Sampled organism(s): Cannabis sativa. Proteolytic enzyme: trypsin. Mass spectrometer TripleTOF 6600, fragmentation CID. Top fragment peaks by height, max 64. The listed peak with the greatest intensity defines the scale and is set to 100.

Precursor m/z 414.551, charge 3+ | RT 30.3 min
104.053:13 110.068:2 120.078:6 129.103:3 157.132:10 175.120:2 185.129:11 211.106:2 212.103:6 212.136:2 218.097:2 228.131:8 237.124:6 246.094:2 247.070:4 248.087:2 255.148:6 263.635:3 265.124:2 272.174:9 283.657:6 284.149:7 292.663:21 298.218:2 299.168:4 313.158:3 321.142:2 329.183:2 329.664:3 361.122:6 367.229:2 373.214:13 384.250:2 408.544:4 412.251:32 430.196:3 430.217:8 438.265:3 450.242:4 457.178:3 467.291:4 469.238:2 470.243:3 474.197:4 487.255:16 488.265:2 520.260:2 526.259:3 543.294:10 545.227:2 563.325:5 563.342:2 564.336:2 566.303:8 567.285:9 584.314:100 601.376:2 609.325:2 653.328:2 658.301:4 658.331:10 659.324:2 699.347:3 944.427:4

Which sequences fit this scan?
IAINMDPNTPR
Confidence in the match: very high, 99%
Competing matches: none

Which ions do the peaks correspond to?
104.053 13 immonium M
110.068 2 ?
120.078 6 ?
129.103 3 ?
157.132 10 a2
175.120 2 y1
185.129 11 b2
211.106 2 ?
212.103 6 int. PN
212.136 2 ?
218.097 2 ?
228.131 8 ?
237.124 6 ?
246.094 2 ?
247.070 4 ?
248.087 2 ?
255.148 6 y2-NH3
263.635 3 ?
265.124 2 ?
272.174 9 y2
283.657 6 y5-H2O++
284.149 7 y5-NH3++
292.663 21 y5++
298.218 2 b3
299.168 4 ?
313.158 3 ?
321.142 2 ?
329.183 2 ?
329.664 3 ?
361.122 6 ?
367.229 2 ?
373.214 13 y3
384.250 2 ?
408.544 4 prec-H2O+++
412.251 32 b4
430.196 3 ?
430.217 8 int. AINM
438.265 3 ?
450.242 4 ?
457.178 3 ?
467.291 4 ?
469.238 2 ?
470.243 3 y4-NH3
474.197 4 ?
487.255 16 y4
488.265 2 ?
520.260 2 y9-H2O++
526.259 3 b5-NH3
543.294 10 b5
545.227 2 ?
563.325 5 ?
563.342 2 ?
564.336 2 ?
566.303 8 y5-H2O
567.285 9 y5-NH3
584.314 100 y5
601.376 2 ?
609.325 2 ?
653.328 2 ?
658.301 4 ?
658.331 10 b6
659.324 2 ?
699.347 3 y6
944.427 4 y8

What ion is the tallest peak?
The peak at m/z 584.314 comes from y5, that is, the last 5 residues (PNTPR), charge 1+.

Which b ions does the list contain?
b2, b3, b4, b5 and b6.

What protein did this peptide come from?
Peroxidase (A0A803PEE8), residues 291 to 301 (other genes whose proteins hold it: 1).